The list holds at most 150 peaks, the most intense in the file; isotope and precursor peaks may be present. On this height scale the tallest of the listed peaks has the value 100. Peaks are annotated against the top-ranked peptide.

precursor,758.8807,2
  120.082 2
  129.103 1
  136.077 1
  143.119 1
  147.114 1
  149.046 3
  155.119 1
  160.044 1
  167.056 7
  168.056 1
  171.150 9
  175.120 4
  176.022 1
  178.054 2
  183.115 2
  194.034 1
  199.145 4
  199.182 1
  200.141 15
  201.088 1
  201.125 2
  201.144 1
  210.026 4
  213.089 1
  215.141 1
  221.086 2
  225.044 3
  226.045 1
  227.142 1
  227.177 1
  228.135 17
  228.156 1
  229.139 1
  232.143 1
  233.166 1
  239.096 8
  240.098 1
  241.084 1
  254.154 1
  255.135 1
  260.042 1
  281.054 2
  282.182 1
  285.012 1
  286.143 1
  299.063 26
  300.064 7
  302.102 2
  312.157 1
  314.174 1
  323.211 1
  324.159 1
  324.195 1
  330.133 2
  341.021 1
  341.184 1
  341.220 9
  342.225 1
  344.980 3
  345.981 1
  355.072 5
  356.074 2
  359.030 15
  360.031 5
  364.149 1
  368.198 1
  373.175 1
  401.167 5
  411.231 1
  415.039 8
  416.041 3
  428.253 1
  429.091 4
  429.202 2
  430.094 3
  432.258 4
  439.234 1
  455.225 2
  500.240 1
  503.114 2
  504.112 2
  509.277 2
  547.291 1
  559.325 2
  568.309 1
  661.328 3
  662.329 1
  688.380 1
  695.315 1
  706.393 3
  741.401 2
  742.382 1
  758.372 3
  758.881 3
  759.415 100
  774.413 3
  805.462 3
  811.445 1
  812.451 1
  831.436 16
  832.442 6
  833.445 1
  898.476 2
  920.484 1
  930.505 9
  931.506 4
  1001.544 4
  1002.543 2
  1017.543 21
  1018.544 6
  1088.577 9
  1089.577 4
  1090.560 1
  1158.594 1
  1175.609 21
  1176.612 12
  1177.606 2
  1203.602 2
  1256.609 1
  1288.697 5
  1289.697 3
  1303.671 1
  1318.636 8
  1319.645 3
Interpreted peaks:
  175.120 y_1 +R
  559.325 y_5
  706.393 y_6 +F
  805.462 y_7 +V
  920.484 y_8 +D
  1017.543 y_9 +P
  509.277 y_9^2
  1088.577 y_10 +A
  1203.602 y_11 +D
  1318.636 y_12 +D
  199.145 b_2 +VV
  314.174 b_3 +D
  429.202 b_4 +D
  500.240 b_5 +A
  688.380 y_6-H2O
  171.150 a_2
  302.102 internal-DDA
  312.157 internal-PDV
  330.133 internal-VDD
  401.167 internal-VDDA
  120.082 imm. F
  1018.544 y_9 13C
  1089.577 y_10 13C
  1319.645 y_12 13C
Shortlist: {"VVDDAPDVFGVVER": 0.90}
Formula: C67H105N17O23; Calculated mass: 1515.7569 Da; Precursor error: -6.6 ppm; Measured neutral mass: 1515.747 Da; Order taken from the database: G10-E13
Further peaks fit a co-eluting peptide: NLISSAVGLNDSLGR (2+), giving b_2 228.135, y_2 232.143, b_3 341.220, b_4 428.253, y_4 432.258, y_5 547.291, y_6 661.328, y_7 774.413, y_8 831.436, y_9 930.505, y_10 1001.544, y_12 1175.609, y_13 1288.697

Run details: Digestion of the proteins employed trypsin. Tandem mass spectra were obtained on Q Exactive.